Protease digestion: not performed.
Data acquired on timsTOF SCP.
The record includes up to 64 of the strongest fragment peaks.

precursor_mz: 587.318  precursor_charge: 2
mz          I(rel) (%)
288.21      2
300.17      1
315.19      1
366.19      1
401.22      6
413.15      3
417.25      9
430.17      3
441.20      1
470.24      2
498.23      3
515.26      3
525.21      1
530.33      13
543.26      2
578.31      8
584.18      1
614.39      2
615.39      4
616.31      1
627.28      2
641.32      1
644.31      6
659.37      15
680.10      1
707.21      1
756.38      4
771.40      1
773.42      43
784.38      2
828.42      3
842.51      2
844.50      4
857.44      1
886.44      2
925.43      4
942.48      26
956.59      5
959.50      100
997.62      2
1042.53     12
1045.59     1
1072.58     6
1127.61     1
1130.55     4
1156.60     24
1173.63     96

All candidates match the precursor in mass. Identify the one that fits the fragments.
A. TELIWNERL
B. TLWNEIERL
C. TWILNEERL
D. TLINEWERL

Choose B, TLWNEIERL.

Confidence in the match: 0.99
Interpreted peaks:
288.21 y2
417.25 y3
530.33 y4
659.37 y5
773.42 y6
959.50 y7
1072.58 y8
401.22 b3
515.26 b4
644.31 b5
886.44 b7
1042.53 b8
756.38 y6-NH3
498.23 b4-NH3
627.28 b5-NH3
616.31 a5
578.31 p-H2O++
1173.63 p
300.17 int LW
430.17 int WNE
543.26 int LWNE